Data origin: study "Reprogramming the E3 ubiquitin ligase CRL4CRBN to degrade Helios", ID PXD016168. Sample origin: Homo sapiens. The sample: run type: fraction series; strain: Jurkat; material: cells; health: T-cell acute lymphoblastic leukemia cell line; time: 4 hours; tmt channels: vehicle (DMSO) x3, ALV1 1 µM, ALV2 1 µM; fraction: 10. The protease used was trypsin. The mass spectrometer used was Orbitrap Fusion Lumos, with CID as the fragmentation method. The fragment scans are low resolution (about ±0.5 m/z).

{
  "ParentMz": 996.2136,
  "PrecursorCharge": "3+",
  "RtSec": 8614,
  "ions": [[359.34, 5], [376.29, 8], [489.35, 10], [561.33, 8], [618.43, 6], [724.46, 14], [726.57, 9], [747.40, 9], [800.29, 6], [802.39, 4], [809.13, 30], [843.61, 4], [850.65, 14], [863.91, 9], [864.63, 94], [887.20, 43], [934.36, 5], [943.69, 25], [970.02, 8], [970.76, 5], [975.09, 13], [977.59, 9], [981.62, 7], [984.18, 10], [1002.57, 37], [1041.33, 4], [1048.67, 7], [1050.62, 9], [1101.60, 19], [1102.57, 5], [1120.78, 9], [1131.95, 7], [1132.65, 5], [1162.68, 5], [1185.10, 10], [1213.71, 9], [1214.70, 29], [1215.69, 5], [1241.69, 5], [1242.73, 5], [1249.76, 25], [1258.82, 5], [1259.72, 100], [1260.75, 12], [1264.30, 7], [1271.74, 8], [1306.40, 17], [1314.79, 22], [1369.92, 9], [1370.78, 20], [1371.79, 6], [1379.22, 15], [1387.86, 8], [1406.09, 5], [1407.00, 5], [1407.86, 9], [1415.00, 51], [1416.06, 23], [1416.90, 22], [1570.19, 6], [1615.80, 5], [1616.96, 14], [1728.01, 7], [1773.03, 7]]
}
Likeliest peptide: (+229.16)-ETTYYDVLGVK(+229.16)PNATQ(+0.98)EELK(+229.16)
Match confidence: 95%
Matched intensity: 72%; Bonds covered: 18 of 19; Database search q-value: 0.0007; Species: Homo sapiens; Order not fixed by the main ion series: T15-Q16
Marked peaks: 376.29: y1, 618.43: y3, 747.40: y4, 977.59: y6, 1048.67: y7, 1162.68: y8, 1259.72: y9, 1616.96: y10, 809.13: y10++, 1773.03: y12, 887.20: y12++, 943.69: y13++, 1050.62: y15++, 1213.71: y17++, 1264.30: y18++, 1314.79: y19++, 561.33: b3, 724.46: b4, 1002.57: b6, 1101.60: b7, 1214.70: b8, 1271.74: b9, 1370.78: b10, 1728.01: b11, 864.63: b11++, 970.02: b13++, 1120.78: b16++, 1185.10: b17++, 1249.76: b18++, 1306.40: b19++, 1241.69: y9-H2O, 984.18: y14-H2O++, 489.35: y2 or y6++, 1102.57: b7 isotope, 1215.69: b8 isotope, 1260.75: y9 isotope, 1371.79: b10 isotope